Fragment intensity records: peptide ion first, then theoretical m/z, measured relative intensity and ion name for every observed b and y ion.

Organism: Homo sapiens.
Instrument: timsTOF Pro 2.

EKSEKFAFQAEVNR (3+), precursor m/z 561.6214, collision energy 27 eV
[358.688,12] y6²⁺, [388.230,12] y3, [432.222,12] y7²⁺, [517.273,12] y4,
[588.310,100] y5, [605.322,29] y10²⁺, [669.844,67] y11²⁺, [713.360,81] y12²⁺,
[716.369,64] y6, [863.437,27] y7, [934.474,12] y8

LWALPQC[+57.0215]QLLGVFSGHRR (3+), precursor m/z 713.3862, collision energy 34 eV
[300.171,35] b2, [371.208,91] b3, [380.204,58] y6²⁺, [458.249,81] y8²⁺,
[484.292,41] b4, [571.333,76] y10²⁺, [612.334,62] y5, [635.362,79] y11²⁺,
[715.378,15] y12²⁺, [779.407,40] y13²⁺, [827.933,88] y14²⁺, [884.475,100] y15²⁺,
[919.994,95] y16²⁺, [1429.748,26] y12

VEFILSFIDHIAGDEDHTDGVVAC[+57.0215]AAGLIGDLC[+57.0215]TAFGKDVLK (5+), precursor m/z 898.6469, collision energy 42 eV
[229.118,16] b2, [376.187,58] b3, [474.292,45] y4, [489.271,95] b4,
[569.800,33] y10²⁺, [602.355,100] b5, [602.387,14] y5, [626.342,73] y11²⁺,
[659.409,66] y6, [712.366,29] y13²⁺, [768.908,32] y14²⁺, [806.477,36] y7,
[877.514,78] y8, [889.479,40] y17²⁺, [924.998,92] y18²⁺, [978.562,56] y9,
[1020.489,44] b18²⁺, [1040.532,15] y20²⁺, [1090.066,30] y21²⁺, [1106.513,33] b20²⁺,
[1138.593,33] y10, [1139.600,67] y22²⁺, [1156.047,97] b21²⁺, [1168.111,14] y23²⁺,
[1205.582,74] b22²⁺, [1225.625,16] y24²⁺, [1251.677,16] y11, [1276.148,51] y25²⁺,
[1314.709,30] b11, [1321.116,14] b24²⁺, [1356.634,53] b25²⁺, [1392.153,63] b26²⁺,
[1423.725,29] y13